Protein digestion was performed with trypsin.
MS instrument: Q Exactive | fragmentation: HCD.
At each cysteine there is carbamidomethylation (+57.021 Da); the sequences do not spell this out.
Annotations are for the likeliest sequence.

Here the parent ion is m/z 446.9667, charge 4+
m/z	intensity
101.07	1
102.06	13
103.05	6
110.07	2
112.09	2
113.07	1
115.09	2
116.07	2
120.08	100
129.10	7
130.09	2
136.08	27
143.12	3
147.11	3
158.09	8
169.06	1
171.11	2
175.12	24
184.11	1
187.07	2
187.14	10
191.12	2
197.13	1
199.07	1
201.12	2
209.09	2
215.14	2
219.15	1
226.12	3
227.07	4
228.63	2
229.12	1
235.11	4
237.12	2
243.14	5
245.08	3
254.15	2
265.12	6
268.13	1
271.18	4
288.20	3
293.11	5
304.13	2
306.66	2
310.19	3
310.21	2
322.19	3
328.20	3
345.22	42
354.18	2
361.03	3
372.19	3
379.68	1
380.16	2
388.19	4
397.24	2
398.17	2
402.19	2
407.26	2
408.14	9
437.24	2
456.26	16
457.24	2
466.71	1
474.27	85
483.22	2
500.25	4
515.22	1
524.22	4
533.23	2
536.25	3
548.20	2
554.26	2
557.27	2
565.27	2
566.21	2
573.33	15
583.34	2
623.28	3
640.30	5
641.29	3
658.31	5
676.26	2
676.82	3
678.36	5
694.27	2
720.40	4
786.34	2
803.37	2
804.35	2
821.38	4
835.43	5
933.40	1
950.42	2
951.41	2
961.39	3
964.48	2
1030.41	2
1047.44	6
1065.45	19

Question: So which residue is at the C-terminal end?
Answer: It is arginine (R).

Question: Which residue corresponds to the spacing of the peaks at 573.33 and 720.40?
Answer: Between the peaks lies a gap of 147.07, matching phenylalanine (F), for which the residue mass is 147.07.

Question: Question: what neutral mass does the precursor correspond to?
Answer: 1783.838 Da, found by subtracting 1.00728 from the m/z and multiplying the difference by 4.

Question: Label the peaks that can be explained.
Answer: [(175.12, "y_1 +R"), (288.20, "y_2 +L"), (345.22, "y_3 +G"), (474.27, "y_4 +E"), (573.33, "y_5 +V"), (720.40, "y_6 +F"), (835.43, "y_7 +D"), (964.48, "y_8 +E"), (243.14, "b_2 +NK"), (372.19, "b_3 +E"), (500.25, "b_4 +Q"), (557.27, "b_5 +G"), (658.31, "b_6 +T"), (821.38, "b_7 +Y"), (950.42, "b_8 +E"), (1065.45, "b_9 +D"), (533.23, "b_9²⁺"), (158.09, "y_1-NH3"), (271.18, "y_2-NH3"), (328.20, "y_3-NH3"), (456.26, "y_4-H2O"), (457.24, "y_4-NH3"), (228.63, "y_4-H2O²⁺"), (226.12, "b_2-NH3"), (113.07, "b_2-H2O²⁺"), (354.18, "b_3-H2O"), (483.22, "b_4-NH3"), (640.30, "b_6-H2O"), (641.29, "b_6-NH3"), (803.37, "b_7-H2O"), (804.35, "b_7-NH3"), (402.19, "b_7-H2O²⁺"), (933.40, "b_8-NH3"), (466.71, "b_8-H2O²⁺"), (1047.44, "b_9-H2O"), (524.22, "b_9-H2O²⁺"), (143.12, "int. GL-CO"), (169.06, "int. EG-H2O"), (171.11, "int. GL"), (187.07, "int. EG"), (201.12, "int. VE-CO"), (227.07, "int. ED-H2O"), (229.12, "int. VE"), (237.12, "int. TY-CO"), (245.08, "int. ED"), (265.12, "int. TY"), (293.11, "int. YE"), (408.14, "int. YED"), (101.07, "imm. Q"), (102.06, "imm. E"), (112.09, "imm. R-NH3"), (120.08, "imm. F"), (136.08, "imm. Y")]

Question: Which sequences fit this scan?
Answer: NKEQGTYEDFVEGLR (98%)